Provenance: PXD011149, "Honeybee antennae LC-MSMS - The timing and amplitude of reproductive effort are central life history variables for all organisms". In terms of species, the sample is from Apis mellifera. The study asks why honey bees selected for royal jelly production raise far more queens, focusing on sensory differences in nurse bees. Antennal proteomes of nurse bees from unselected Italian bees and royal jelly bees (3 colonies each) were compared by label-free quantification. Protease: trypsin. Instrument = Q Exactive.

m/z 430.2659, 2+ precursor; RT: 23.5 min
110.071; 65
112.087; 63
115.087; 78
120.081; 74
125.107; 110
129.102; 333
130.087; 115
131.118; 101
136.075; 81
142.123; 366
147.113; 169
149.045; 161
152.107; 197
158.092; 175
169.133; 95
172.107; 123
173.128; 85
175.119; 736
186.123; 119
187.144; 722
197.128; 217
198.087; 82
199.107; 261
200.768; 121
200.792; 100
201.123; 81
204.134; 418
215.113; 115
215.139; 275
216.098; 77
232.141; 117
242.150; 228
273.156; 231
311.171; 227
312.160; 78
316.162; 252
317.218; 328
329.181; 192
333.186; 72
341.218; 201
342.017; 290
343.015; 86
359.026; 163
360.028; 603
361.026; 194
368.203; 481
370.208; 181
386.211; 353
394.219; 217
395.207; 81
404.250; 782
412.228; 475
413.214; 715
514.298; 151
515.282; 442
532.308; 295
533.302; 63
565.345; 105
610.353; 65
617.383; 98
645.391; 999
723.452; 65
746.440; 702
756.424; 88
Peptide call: LTLQSLGK
Confidence: 99%
Molecular formula: C38H70N10O12; Matched intensity: 42%; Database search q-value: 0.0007; From protein: Uncharacterized protein LOC408421 (408421, A0A7M7RBU2); Species: Apis mellifera; Order not fixed by the main ion series: none
Fragment annotation:
645.391: y6
404.250: y4
187.144: a2
746.440: y7
515.282: y5-NH3
204.134: y2
129.102: y1-H2O
317.218: y3
532.308: y5
215.139: b2
311.171: internal LQS-H2O
197.128: b2-H2O
329.181: internal LQS
147.113: y1
514.298: y5-H2O
186.123: y2-H2O
130.087: y1-NH3